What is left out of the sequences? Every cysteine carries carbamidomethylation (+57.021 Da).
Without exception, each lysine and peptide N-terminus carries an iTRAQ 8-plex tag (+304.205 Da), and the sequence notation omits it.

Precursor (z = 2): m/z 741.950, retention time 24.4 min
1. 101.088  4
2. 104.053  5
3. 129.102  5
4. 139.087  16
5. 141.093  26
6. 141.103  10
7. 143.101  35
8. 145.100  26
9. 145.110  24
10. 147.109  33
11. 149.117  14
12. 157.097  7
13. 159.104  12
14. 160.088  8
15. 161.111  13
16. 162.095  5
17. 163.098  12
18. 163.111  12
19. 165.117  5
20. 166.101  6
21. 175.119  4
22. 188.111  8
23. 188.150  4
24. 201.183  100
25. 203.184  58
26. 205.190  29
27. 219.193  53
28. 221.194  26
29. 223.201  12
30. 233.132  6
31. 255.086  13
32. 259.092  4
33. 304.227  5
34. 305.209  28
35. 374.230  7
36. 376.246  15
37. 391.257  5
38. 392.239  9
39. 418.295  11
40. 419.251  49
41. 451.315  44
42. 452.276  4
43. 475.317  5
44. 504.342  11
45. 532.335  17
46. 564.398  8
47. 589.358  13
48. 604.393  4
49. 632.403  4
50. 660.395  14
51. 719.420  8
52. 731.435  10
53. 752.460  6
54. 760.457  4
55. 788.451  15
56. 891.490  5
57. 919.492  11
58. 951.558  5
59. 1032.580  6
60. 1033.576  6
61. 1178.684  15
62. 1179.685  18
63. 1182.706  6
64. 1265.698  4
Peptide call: NLGAAGMLK (confidence 0.99)
Mods: only the fixed ones | Molecular formula: C51[13C]14H115N17[15N]2O17S | Calculated mass: 1481.8849 Da | Matched intensity: 27% | Cleavages seen: 8 of 8 | From protein: Glucose-6-phosphate 1-dehydrogenase (zwf, B0JT83) | Protein positions: 148-156 | Protein's organism: Microcystis aeruginosa | Observed mass: 1481.885 Da | Stretches of unproven order: none
Ions assigned:
104.05  immonium M
305.21  cleaved tag
391.26  a1
419.25  b1
451.32  y1
504.34  a2
532.34  b2
564.40  y2
589.36  b3
632.40  a4
660.40  b4
731.44  b5
752.46  y4
760.46  a6
788.45  b6
919.49  b7
951.56  y7
1032.58  b8
1033.58  b8 isotope

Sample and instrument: Origin (species): Microcystis aeruginosa. Cleavage enzyme: trypsin. MS instrument: Q Exactive HF | fragmentation: HCD.